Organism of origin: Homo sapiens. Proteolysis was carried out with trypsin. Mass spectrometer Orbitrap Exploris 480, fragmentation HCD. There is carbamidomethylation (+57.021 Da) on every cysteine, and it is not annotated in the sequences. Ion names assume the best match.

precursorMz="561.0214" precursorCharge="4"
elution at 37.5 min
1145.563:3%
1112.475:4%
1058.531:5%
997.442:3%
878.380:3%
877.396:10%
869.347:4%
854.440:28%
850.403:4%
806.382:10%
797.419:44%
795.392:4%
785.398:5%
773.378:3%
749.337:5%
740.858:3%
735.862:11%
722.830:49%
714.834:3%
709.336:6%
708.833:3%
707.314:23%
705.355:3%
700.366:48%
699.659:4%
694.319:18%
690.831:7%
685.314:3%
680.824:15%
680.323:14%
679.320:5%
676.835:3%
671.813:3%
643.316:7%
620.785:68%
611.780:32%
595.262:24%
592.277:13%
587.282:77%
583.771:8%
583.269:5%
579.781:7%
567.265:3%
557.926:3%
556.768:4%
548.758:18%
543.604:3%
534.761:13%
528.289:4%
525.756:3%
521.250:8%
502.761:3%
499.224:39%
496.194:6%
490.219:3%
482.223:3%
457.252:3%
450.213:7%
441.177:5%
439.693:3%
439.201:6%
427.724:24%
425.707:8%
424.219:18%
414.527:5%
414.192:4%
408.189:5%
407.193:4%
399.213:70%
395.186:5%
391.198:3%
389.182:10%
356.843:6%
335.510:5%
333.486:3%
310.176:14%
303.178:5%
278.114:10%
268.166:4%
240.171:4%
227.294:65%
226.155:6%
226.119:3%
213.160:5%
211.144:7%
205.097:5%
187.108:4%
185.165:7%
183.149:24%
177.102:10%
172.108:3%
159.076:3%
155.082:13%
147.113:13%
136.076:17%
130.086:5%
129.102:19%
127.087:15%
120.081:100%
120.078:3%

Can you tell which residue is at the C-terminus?
It is lysine (K).

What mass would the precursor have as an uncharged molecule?
2240.056 Da; that is (m/z − 1.00728) times 4.

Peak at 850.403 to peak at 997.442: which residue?
Spacing 147.039 -> methionine (M) with oxidation, residue mass 147.035.

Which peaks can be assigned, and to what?
ion	m/z
Imm-F	120.081
internal GP-CO	127.087
y(1)-H2O	129.102
y(1)-NH3	130.086
Imm-Y	136.076
y(1)	147.113
internal GP	155.082
internal GF-CO	177.102
internal PI-CO	183.149
internal VS	187.108
internal GF	205.097
internal PI	211.144
b(2)	226.155
internal GPI	268.166
internal YN	278.114
y(2)	310.176
internal IYN	391.198
b(11)³⁺	395.186
y(6)²⁺	399.213
y(3)-NH3	407.193
b(12)³⁺	414.192
b(12)³⁺ 13C	414.527
y(3)	424.219
b(8)²⁺	425.707
y(7)²⁺	427.724
internal YNY	441.177
b(14)³⁺	482.223
b(9)-H2O²⁺	490.219
b(9)²⁺	499.224
b(10)²⁺	548.758
prec-NH3⁴⁺	556.768
b(11)-H2O²⁺	583.269
y(4)	587.282
b(11)²⁺	592.277
b(12)-H2O²⁺	611.780
b(12)²⁺	620.785
b(13)-H2O²⁺	685.314
b(13)²⁺	694.319
y(5)	700.366
b(14)²⁺	722.830
y(6)	797.419
b(8)	850.403
y(7)	854.440
b(9)	997.442
y(9)	1058.531
y(10)	1145.563

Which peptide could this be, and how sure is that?
KPDVSHGEM[Oxidation]VSGFGPIYNYK
Certainty: near certain

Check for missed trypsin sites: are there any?
It has none.

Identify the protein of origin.
C4b-binding protein alpha chain (C4BPA, P04003), residues 241 to 260.